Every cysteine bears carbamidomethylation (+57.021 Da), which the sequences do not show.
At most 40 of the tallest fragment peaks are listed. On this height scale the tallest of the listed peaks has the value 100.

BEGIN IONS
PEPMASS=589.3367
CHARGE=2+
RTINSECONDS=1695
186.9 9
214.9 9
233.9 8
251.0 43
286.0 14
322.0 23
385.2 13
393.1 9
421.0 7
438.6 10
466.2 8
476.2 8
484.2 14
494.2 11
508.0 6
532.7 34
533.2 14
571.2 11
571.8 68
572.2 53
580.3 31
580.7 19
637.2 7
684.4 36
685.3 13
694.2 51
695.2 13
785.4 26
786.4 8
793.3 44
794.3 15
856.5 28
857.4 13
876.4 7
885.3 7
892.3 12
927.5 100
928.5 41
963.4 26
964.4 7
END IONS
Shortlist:
- LHAATPAIVER (0.99)
Calculated monoisotopic mass: 1176.6615 Da
Mass error: -2.3 ppm
Matched intensity: 51%
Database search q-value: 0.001
Order taken from the database: P6-R11
Peaks accounted for: 251.0 (b2), 286.0 (y2-H2O), 322.0 (b3), 385.2 (y3-H2O), 393.1 (b4), 466.2 (a5), 476.2 (b5-H2O), 494.2 (b5), 532.7 (y10(2+)), 580.3 (parent-H2O(2+)), 684.4 (y6), 685.3 (y6 isotope), 785.4 (y7), 786.4 (y7 isotope), 856.5 (y8 or b9-H2O), 927.5 (y9), 928.5 (y9 isotope)

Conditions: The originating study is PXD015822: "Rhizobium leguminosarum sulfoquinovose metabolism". The sample derives from Rhizobium cf. leguminosarum. Conditions of this sample: material: whole cell lysate; treatment: sulfoquinovose. The digest was prepared with trypsin. Run on LTQ Orbitrap Elite, fragmented with CID. Fragment masses are of low resolution, good to about 0.5 m/z.